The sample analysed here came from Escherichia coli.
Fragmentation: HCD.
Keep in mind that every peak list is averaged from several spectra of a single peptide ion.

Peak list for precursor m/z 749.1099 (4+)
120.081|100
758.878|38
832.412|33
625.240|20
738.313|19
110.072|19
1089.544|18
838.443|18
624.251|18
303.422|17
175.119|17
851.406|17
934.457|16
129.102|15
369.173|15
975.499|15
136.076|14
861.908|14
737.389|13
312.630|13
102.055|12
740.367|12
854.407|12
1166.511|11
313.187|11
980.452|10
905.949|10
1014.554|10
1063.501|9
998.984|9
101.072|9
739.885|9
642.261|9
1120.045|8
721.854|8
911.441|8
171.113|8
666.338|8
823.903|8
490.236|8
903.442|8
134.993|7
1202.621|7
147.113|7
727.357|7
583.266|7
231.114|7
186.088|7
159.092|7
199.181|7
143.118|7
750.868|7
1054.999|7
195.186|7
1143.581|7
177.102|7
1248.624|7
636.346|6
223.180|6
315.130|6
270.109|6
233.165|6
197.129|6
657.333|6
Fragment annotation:
y1 +R 175.12
y5 636.35
y6 +T 737.39
y7 +T 838.44
y8 +H 975.50
y9 +N 1089.54
y10 +I 1202.62
y11²⁺ +E 666.34
y13²⁺ +GQ 758.88
y14²⁺ +F 832.41
y15²⁺ +F 905.95
y16²⁺ +G 934.46
y17²⁺ +E 998.98
y18²⁺ +E 1063.50
y19²⁺ +I 1120.05
b5 642.26
y11-H2O²⁺ 657.33
y12-NH3²⁺ 721.85
y14-NH3²⁺ 823.90
b5-H2O 624.25
b5-NH3 625.24
b5-H2O²⁺ 312.63
b6-NH3 738.31
b6-H2O²⁺ 369.17
b7-NH3 851.41
b8-NH3 980.45
b8-H2O²⁺ 490.24
b10-NH3 1166.51
b10-H2O²⁺ 583.27
a1 101.07
internal GQ 186.09
internal GQE 315.13
E immonium 102.06
H immonium 110.07
F immonium 120.08
Y immonium 136.08
Candidates:
1) QFDNHIIEEGFFGQEINHTTYNLAR - 99%
Mods: none; Chemical formula: C134H193N37O42; Theoretical neutral mass: 2992.4104 Da; Bonds covered: 16 of 24